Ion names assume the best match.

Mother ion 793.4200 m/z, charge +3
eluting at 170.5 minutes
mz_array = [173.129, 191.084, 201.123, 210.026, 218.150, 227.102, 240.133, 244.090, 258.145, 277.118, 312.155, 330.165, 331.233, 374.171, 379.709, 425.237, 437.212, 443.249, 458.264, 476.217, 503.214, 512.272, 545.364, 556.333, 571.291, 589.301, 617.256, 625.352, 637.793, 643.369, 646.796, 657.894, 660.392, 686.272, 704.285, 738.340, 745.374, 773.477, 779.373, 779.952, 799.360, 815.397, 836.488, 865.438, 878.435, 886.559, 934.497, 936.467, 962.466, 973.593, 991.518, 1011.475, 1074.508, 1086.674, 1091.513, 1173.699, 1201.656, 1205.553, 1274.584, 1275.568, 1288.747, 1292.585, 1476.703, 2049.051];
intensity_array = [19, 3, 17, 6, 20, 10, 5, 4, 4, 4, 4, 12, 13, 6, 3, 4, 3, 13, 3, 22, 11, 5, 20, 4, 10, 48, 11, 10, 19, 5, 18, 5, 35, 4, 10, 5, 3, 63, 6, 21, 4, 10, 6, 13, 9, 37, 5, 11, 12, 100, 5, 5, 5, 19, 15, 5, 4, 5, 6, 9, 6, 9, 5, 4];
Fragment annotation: a2 = 191.08, y2-NH3 = 201.12, y2 = 218.15, PE internal = 227.10, EK-H2O internal = 240.13, EN internal = 244.09, EK internal = 258.15, EF internal = 277.12, IDT-H2O internal = 312.16, IDT internal = 330.17, y3 = 331.23, PEF internal = 374.17, IIDT internal = 443.25, SEKI internal = 458.26, b4 = 476.22, PEFE internal = 503.21, y5 = 545.36, b5-H2O = 571.29, b5 = 589.30, PEFEN internal = 617.26, b11-H2O++ = 637.79, y6-NH3 = 643.37, b11++ = 646.80, y6 = 660.39, PEFENS internal = 704.29, b13-NH3++ = 738.34, y7 = 773.48, b7 = 815.40, y8 = 886.56, b8 = 962.47, y9 = 973.59, y10 = 1086.67, b9 = 1091.51, y11 = 1173.70, b10 = 1205.55, b11-H2O = 1274.58, b11-NH3 = 1275.57, b11 = 1292.59
ID: MSEKIPEFENSLSIIDTLIAK - confident, 99%
Modifications: none | Monoisotopic mass: 2377.2451 Da | Intensity explained: 78% | Bond coverage: 14 of 20 | From protein: Probable prefoldin subunit 3 (pfd-3, O18054) | Position in protein: 61-81 | Organism: Caenorhabditis elegans | Neutral mass: 2377.238 Da

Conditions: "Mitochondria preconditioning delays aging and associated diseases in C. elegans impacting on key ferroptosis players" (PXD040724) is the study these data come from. The sample analysed here came from Caenorhabditis elegans. Sample details: material: whole worms; extract: tryptic digest of worm lysate. Enzyme: trypsin. Acquisition was done on Q Exactive.